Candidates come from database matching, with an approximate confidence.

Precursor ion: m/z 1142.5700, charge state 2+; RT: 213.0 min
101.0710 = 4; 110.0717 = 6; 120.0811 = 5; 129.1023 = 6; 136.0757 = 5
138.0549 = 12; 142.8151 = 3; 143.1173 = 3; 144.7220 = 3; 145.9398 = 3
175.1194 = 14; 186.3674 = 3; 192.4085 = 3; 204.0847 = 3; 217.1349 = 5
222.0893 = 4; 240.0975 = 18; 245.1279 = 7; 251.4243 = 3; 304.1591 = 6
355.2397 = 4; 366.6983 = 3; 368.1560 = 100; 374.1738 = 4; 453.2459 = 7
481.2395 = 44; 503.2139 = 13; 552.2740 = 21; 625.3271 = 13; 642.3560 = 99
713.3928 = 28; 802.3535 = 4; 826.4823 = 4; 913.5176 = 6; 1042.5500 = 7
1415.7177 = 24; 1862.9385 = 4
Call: QQQLAGNGAPFEESLAPLQER with an M+1 precursor - 45%; Q(+0.98)QQLAGNGAPFEESLAPLQER - 25%; QQQLAGN(+0.98)GAPFEESLAPLQER - 15%
Source protein: Signal transducer and activator of transcription 6 (STAT6, P42226)
Location: 207-227
Precursor neutral mass: 2283.125 Da (M+1 peak)
What each peak is, taking the likeliest candidate:
b3-17 368.1560
y5 642.3560
b4-17 481.2395
y6 713.3928
y12 1415.7177
b5-17 552.2740
b2-17 240.0975
y1 175.1194
internal PFEE 503.2139
y5-17 625.3271
y9 1042.5500
internal PF 245.1279
y8 913.5176
y2 304.1591
immonium F 120.0811
internal PF-28 217.1349
internal PFE 374.1738
y7 826.4823
a1 101.0710

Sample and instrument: Sample source (organism): Homo sapiens. The sample: material: primary fibroblasts; treatment: interleukin 1-beta; extract: cytoplasmic fraction; method: Q Exactive, data-dependent, label-free. The protein sample was treated with trypsin for digestion. Fragmentation method: HCD.